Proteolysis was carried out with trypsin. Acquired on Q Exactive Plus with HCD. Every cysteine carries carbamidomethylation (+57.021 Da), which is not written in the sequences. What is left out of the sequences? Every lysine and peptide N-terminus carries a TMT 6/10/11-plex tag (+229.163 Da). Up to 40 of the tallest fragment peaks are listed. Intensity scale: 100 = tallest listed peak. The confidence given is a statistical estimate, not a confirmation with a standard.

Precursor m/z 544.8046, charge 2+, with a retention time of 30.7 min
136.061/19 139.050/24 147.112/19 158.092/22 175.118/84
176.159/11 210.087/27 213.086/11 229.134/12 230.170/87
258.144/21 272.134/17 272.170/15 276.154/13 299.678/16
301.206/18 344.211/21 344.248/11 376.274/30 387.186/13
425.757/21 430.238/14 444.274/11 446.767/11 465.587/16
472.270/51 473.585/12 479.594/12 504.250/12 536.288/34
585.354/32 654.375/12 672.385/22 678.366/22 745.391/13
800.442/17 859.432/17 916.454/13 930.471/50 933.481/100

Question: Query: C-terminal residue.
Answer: Arginine, symbol R.

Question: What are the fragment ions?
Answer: 230.170 -> cleaved tag, 175.118 -> y1+, 472.270 -> b2+, 536.288 -> precursor-NH3++, 585.354 -> b3+, 158.092 -> y1-NH3+, 672.385 -> b4+, 344.211 -> b1+, 800.442 -> b5+, 272.134 -> y2-NH3+, 745.391 -> y6+, 504.250 -> y4+, 654.375 -> b4-H2O+, 444.274 -> a2+

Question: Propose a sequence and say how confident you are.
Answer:
1. NQLSQNR (0.99)